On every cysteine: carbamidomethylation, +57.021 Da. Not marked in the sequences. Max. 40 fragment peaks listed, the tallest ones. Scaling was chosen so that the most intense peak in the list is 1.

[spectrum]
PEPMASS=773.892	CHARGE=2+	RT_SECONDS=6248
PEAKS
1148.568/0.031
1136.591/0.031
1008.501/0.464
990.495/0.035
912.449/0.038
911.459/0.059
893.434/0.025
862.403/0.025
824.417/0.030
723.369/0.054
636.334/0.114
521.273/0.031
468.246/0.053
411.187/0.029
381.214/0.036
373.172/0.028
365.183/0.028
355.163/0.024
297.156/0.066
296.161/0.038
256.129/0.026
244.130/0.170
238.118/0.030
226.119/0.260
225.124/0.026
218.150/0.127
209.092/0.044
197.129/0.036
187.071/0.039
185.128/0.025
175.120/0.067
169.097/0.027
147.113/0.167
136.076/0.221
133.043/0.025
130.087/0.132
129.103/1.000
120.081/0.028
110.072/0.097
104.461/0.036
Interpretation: [Gln->pyro-Glu]-QLADKPSTSPASYAK (confidence 99%)
PTMs: cyclisation to pyroglutamate on the N-terminus | Molecular formula: C68H107N17O24 | Theoretical neutral mass: 1545.7675 Da | Share of listed intensity explained: 79% | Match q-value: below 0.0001 | Protein match: FCD domain protein (L490_0678, A0ABR4RGJ4) | Location: 156-170 | Taxon: Bordetella bronchiseptica | Order taken from the database: Q1-L2, K5-P6, S9-P10
What each peak is:
y1	147.113
y2	218.150
y3	381.214
y4	468.246
y11	1136.591
b2	225.124
b3	296.161
b4	411.187
b6	636.334
b7	723.369
b8	824.417
b10	1008.501
y1-18	129.103
y1-17	130.087
b5-18	521.273
b9-18	893.434
b10-18	990.495
b12-18	1148.568
a2	197.129
int PA	169.097
int LA	185.128
int AD	187.071
int SPA-18	238.118
int DK	244.130
int SPA	256.129
int PSTS	373.172
immonium Y	136.076

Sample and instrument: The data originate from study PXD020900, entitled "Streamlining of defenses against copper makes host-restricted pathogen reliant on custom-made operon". The sample material stems from Bordetella bronchiseptica. The sample: material: cells; medium: Stainer-Scholte medium. Digestion protease: trypsin. Instrument | Q Exactive.